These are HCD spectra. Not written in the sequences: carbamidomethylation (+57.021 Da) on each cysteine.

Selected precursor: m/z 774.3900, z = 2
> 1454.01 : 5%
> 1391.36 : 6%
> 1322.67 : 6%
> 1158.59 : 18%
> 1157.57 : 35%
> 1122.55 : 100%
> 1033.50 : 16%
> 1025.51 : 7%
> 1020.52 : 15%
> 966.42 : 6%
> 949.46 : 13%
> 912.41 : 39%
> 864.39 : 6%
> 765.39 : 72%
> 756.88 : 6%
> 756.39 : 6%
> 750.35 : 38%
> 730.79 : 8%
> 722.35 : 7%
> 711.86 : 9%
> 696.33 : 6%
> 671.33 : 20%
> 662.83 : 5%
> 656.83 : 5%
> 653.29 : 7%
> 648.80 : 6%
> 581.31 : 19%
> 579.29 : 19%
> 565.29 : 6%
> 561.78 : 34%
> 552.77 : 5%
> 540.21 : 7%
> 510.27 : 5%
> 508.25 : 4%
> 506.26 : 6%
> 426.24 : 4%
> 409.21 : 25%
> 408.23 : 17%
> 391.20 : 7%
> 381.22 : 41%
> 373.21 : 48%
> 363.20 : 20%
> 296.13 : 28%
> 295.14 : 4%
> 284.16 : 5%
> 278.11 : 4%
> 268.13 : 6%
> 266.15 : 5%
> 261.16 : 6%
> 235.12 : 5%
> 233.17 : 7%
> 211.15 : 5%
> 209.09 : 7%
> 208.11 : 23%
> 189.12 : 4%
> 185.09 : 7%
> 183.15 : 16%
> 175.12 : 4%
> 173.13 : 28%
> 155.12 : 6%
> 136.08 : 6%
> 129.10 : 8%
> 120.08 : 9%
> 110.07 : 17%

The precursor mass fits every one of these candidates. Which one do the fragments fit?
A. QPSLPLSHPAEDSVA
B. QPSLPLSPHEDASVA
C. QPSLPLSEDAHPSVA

Choice C (QPSLPLSEDAHPSVA).

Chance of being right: 99%
Annotated peaks:
110.07 imm(H)
183.15 internal LP-28
185.09 internal PS
189.12 y2
208.11 b2-18
209.09 b2-17
211.15 internal LP
235.12 internal HP
266.15 internal PSV-18
284.16 internal PSV
295.14 b3-18
296.13 b3-17
373.21 y4
408.23 b4-18
409.21 b4-17
426.24 b4
506.26 b5-17
510.27 y5
552.77 y11-18^2+
561.78 y11^2+
579.29 b11-18^2+
581.31 y6
671.33 b13-18^2+
696.33 y7
765.39 prec-18^2+
912.41 y9
1122.55 y11
1157.57 b11-18
1322.67 y13